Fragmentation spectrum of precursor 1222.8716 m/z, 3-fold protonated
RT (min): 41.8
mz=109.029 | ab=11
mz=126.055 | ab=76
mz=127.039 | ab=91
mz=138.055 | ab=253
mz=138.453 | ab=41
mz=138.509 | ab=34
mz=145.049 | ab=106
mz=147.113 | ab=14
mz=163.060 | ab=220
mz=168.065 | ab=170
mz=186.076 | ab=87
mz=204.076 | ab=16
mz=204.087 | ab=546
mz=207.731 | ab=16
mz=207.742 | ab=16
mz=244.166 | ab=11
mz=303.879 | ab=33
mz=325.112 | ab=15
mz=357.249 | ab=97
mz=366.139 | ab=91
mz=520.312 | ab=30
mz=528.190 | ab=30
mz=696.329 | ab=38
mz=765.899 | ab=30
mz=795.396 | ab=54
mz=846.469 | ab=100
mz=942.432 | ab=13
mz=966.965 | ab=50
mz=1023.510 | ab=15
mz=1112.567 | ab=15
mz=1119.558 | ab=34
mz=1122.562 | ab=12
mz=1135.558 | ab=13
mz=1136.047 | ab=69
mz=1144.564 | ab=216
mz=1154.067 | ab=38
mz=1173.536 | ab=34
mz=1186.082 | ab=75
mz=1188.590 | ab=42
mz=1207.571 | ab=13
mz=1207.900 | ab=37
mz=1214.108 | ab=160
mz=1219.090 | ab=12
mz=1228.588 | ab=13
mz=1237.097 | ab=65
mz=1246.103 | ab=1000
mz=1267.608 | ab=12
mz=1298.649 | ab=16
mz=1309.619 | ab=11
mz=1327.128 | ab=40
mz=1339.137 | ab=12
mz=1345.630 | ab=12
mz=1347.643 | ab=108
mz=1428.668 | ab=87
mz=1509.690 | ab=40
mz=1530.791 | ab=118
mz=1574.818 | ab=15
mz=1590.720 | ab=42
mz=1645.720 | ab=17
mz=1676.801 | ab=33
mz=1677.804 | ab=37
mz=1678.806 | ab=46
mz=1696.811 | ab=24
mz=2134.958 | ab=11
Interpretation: DSSGVIHVM(ox)LN(HexNAc2Hex6)GSEPTGAYPIK - 90%
Modified residues: oxidation on M9 and an N-glycan of composition HexNAc2Hex6 on N11 | Matched intensity: 63% | Backbone bonds with an ion: 8 of 21 | From protein: ADP-ribosyl cyclase/cyclic ADP-ribose hydrolase 2 (BST1, Q10588) | Protein's organism: Homo sapiens | Neutral mass: 3665.593 Da
Peak assignments:
mz=109.029 | ab=11 | assignment=unassigned
mz=126.055 | ab=76 | assignment=unassigned
mz=127.039 | ab=91 | assignment=unassigned
mz=138.055 | ab=253 | assignment=oxonium HexNAc fragment
mz=138.453 | ab=41 | assignment=unassigned
mz=138.509 | ab=34 | assignment=unassigned
mz=145.049 | ab=106 | assignment=unassigned
mz=147.113 | ab=14 | assignment=y1
mz=163.060 | ab=220 | assignment=unassigned
mz=168.065 | ab=170 | assignment=oxonium HexNAc-2H2O
mz=186.076 | ab=87 | assignment=oxonium HexNAc-H2O
mz=204.076 | ab=16 | assignment=unassigned
mz=204.087 | ab=546 | assignment=oxonium HexNAc
mz=207.731 | ab=16 | assignment=unassigned
mz=207.742 | ab=16 | assignment=unassigned
mz=244.166 | ab=11 | assignment=unassigned
mz=303.879 | ab=33 | assignment=unassigned
mz=325.112 | ab=15 | assignment=unassigned
mz=357.249 | ab=97 | assignment=y3
mz=366.139 | ab=91 | assignment=oxonium HexHexNAc
mz=520.312 | ab=30 | assignment=y4
mz=528.190 | ab=30 | assignment=oxonium Hex2HexNAc
mz=696.329 | ab=38 | assignment=b7
mz=765.899 | ab=30 | assignment=unassigned
mz=795.396 | ab=54 | assignment=b8
mz=846.469 | ab=100 | assignment=y8
mz=942.432 | ab=13 | assignment=b9
mz=966.965 | ab=50 | assignment=unassigned
mz=1023.510 | ab=15 | assignment=unassigned
mz=1112.567 | ab=15 | assignment=unassigned
mz=1119.558 | ab=34 | assignment=y11
mz=1122.562 | ab=12 | assignment=unassigned
mz=1135.558 | ab=13 | assignment=unassigned
mz=1136.047 | ab=69 | assignment=unassigned
mz=1144.564 | ab=216 | assignment=Y0++
mz=1154.067 | ab=38 | assignment=unassigned
mz=1173.536 | ab=34 | assignment=unassigned
mz=1186.082 | ab=75 | assignment=unassigned
mz=1188.590 | ab=42 | assignment=unassigned
mz=1207.571 | ab=13 | assignment=unassigned
mz=1207.900 | ab=37 | assignment=unassigned
mz=1214.108 | ab=160 | assignment=unassigned
mz=1219.090 | ab=12 | assignment=unassigned
mz=1228.588 | ab=13 | assignment=unassigned
mz=1237.097 | ab=65 | assignment=unassigned
mz=1246.103 | ab=1000 | assignment=Y1++
mz=1267.608 | ab=12 | assignment=unassigned
mz=1298.649 | ab=16 | assignment=unassigned
mz=1309.619 | ab=11 | assignment=unassigned
mz=1327.128 | ab=40 | assignment=unassigned
mz=1339.137 | ab=12 | assignment=unassigned
mz=1345.630 | ab=12 | assignment=unassigned
mz=1347.643 | ab=108 | assignment=Y2++
mz=1428.668 | ab=87 | assignment=Y3++
mz=1509.690 | ab=40 | assignment=Y4++
mz=1530.791 | ab=118 | assignment=unassigned
mz=1574.818 | ab=15 | assignment=unassigned
mz=1590.720 | ab=42 | assignment=Y5++
mz=1645.720 | ab=17 | assignment=unassigned
mz=1676.801 | ab=33 | assignment=unassigned
mz=1677.804 | ab=37 | assignment=unassigned
mz=1678.806 | ab=46 | assignment=unassigned
mz=1696.811 | ab=24 | assignment=unassigned
mz=2134.958 | ab=11 | assignment=unassigned

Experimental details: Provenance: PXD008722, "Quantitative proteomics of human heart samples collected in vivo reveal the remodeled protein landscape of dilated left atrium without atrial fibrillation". The sample under study is from Homo sapiens. The sample: material: right atrium biopsy; clinical group: mitral valve regurgitation; fraction: 8. enzyme=trypsin. Mass spectrometer Q Exactive, fragmentation HCD.